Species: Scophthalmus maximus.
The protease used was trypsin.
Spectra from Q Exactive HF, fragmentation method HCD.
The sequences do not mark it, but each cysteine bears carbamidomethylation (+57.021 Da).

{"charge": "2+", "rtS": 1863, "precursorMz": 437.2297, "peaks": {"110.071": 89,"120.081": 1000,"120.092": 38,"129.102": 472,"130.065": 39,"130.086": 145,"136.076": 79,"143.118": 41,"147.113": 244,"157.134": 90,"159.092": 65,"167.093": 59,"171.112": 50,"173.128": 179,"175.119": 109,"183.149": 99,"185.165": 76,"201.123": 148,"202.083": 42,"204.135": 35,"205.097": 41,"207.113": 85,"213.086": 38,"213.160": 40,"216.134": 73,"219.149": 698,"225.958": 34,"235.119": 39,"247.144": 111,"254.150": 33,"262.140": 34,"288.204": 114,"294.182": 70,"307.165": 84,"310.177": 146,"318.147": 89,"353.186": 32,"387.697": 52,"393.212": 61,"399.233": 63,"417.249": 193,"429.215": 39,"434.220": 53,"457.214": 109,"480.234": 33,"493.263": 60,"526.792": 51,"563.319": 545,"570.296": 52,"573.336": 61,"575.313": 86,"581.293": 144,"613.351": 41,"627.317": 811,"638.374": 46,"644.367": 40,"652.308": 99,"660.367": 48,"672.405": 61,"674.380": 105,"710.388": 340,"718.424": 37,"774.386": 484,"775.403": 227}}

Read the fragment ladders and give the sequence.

For precursor m/z 437.2297 and charge 2+: neutral mass 872.445 Da.

y series, C-terminal end first, starting from the mass of water plus a proton (19.018):
y1 147.113: +128.095 = K
y2 310.177: +163.064 = Y
y3 457.214: +147.037 = M(+15.99)
y4 570.296: +113.082 = L/I
y5 627.317: +57.021 = G
y6 774.386: +147.069 = F
Difference between MH+ and the last y ion: 99.07 = V

b series, N-terminal end first, starting from the mass of a proton (1.007):
b2 247.144: +246.137 = perhaps F + V (order unknown)
b4 417.249: +170.105 = perhaps A + V, or G + L/I (order unknown)
Whole peptide (MH+, less water) minus the last b ion: 438.19 = a stretch of undetermined residues

It matches VFGLM(+15.99)YK, which is 872.447 Da by calculation. Note that the steps do not separate L from I.

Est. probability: 0.99
Identified fragments: 147.113 (y1) | 310.177 (y2) | 457.214 (y3) | 570.296 (y4) | 627.317 (y5) | 774.386 (y6) | 387.697 (y6++) | 247.144 (b2) | 417.249 (b4) | 129.102 (y1-H2O) | 130.086 (y1-NH3) | 393.212 (y3-CH4SO) | 563.319 (y5-CH4SO) | 710.388 (y6-CH4SO) | 219.149 (a2) | 143.118 (int GL-CO) | 171.112 (int GL) | 205.097 (int FG) | 318.147 (int GLM(+15.99)) | 120.081 (F immonium) | 136.076 (Y immonium)